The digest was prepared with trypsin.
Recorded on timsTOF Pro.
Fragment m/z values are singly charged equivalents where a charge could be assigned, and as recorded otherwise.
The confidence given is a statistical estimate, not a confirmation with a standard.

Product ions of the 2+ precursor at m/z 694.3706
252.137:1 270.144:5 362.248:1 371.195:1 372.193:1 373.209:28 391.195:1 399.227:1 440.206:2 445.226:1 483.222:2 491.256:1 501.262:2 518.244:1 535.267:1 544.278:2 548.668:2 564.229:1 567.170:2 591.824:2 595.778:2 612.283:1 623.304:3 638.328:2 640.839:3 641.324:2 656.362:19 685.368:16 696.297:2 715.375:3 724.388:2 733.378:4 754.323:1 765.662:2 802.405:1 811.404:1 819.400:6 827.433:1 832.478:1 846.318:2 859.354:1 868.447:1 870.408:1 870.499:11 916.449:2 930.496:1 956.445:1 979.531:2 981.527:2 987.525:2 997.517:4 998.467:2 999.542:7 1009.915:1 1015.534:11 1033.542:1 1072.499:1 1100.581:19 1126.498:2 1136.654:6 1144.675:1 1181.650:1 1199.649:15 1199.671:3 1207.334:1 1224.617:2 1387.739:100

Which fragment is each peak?
y3 +PEK 373.209; y6 +SPV 656.362; y7 +K[+86.0368] 870.499; y8 +E 999.542; y9 +T 1100.581; y10 +V 1199.649; b5 518.244; b7 +K[+86.0368]S 819.400; b8 +P 916.449; b9 +V 1015.534; y8-H2O 981.527; y10-H2O 1181.650; y10-NH3++ 591.824; b3-H2O 270.144; b4-H2O 371.195; b9-H2O 997.517; b11-NH3 1224.617; parent-H2O++ 685.368; parent 1387.739; int TEK[+86.0368] 445.226

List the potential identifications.
TSVTEK[+86.0368]SPVPEK
Estimated probability: 0.90
Alternative assignments: n/a

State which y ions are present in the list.
y3, y6, y7, y8, y9 and y10.

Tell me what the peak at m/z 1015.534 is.
That peak, m/z 1015.534, is b9: the first 9 residues (TSVTEKSPV), charge 1+.